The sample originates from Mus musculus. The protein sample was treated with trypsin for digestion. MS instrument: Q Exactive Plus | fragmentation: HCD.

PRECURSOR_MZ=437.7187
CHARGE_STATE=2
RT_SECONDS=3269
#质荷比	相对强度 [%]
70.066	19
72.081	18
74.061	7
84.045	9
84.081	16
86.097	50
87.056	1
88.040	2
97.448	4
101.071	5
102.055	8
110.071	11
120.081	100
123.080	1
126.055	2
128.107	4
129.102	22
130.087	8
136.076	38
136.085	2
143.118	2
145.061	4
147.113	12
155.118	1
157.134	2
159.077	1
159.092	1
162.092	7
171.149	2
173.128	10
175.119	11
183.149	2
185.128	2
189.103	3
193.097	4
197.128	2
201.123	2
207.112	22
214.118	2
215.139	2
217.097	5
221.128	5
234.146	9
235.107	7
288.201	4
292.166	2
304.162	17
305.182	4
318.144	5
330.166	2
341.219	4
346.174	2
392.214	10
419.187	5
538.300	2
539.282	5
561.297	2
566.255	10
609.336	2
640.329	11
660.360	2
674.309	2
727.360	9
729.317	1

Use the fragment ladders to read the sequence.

The neutral mass calculated from the precursor m/z 437.7187 and charge 2+ is 873.423 Da.

y ladder (C-terminus first), start = water + proton (19.018):
y1 147.113: +128.095 = K
y2 234.146: +87.033 = S
y3 305.182: +71.036 = A
y4 392.214: +87.032 = S
y5 539.282: +147.068 = F
y6 640.329: +101.047 = T
y7 727.360: +87.031 = S
Going from the last y ion to the whole peptide (MH+): 147.07 = F

The peptide matched here is FSTFSASK; its mass is calculated as 873.423 Da.

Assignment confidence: 0.99
Peak identities: 74.061 [T immonium] | 84.081 [K-NH3 immonium] | 120.081 [F immonium] | 129.102 [y1-H2O] | 130.087 [y1-NH3] | 147.113 [y1] | 207.112 [a2] | 217.097 [b2-H2O] | 234.146 [y2] | 235.107 [b2] | 305.182 [y3] | 318.144 [b3-H2O] | 392.214 [y4] | 539.282 [y5] | 640.329 [y6] | 727.360 [y7]